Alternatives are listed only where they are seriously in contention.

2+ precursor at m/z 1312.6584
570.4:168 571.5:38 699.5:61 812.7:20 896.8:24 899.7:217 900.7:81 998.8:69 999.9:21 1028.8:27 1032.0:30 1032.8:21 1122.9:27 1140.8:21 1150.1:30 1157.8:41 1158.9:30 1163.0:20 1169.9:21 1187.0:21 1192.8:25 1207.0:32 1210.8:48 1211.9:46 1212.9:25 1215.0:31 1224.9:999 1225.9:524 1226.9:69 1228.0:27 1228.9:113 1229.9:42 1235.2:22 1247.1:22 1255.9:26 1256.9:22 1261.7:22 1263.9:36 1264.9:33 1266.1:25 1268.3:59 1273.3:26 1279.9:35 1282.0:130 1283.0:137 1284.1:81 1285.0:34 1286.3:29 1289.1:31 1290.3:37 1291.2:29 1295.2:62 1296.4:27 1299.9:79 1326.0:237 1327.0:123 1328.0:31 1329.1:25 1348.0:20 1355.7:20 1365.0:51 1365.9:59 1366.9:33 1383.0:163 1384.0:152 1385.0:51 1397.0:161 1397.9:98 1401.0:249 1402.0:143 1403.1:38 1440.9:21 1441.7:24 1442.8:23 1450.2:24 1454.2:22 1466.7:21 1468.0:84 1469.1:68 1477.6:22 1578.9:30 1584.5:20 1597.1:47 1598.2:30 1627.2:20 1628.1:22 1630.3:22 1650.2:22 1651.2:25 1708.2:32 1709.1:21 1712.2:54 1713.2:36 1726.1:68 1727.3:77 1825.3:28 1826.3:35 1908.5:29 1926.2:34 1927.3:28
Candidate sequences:
1) VLNVSTGELDEAATPEVSLEPGSGPR: 99%
Formula: C111H182N30O43; Error: +1.7 ppm; Intensity explained: 69%; Bonds covered: 10 of 25; Protein: 6-phosphogluconolactonase (SELMODRAFT_132594, D8T5U3); Location: 174-199; Protein's organism: Selaginella moellendorffii
Labelled peaks:
570.4 → y6+
571.5 → y6+ iso1
699.5 → y7+
812.7 → y8+
896.8 → b9-NH3+
899.7 → y9+
900.7 → y9+ iso1
998.8 → y10+
999.9 → y10+ iso1
1028.8 → b10+
1140.8 → b11-NH3+
1157.8 → b11+
1158.9 → b11+ iso1
1210.8 → b12-H2O+
1224.9 → y12+
1225.9 → y12+ iso1
1228.9 → b12+
1229.9 → b12+ iso1
1282.0 → b13-H2O+
1283.0 → b13-NH3+
1284.1 → b13-NH3+ iso1
1299.9 → b13+
1326.0 → y13+
1327.0 → y13+ iso1
1383.0 → b14-H2O+
1397.0 → y14+
1397.9 → y14+ iso1
1401.0 → b14+
1402.0 → b14+ iso1
1468.0 → y15+
1469.1 → y15+ iso1
1578.9 → y16-H2O+
1708.2 → b17-H2O+
1726.1 → b17+
1727.3 → b17+ iso1
1926.2 → b19+
1927.3 → b19+ iso1

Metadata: The sample under study is from Selaginella moellendorffii. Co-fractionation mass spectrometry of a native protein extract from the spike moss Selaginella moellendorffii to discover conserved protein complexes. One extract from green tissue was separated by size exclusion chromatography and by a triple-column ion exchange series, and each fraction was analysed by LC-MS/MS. Sample details: run type: fraction series; material: green tissue; extract: native protein extract, size exclusion chromatography; fraction: SEC fraction 26. The peptides come from proteins digested with trypsin. The mass spectrometer was Orbitrap Fusion Lumos. Fragment tolerance: 0.5 m/z.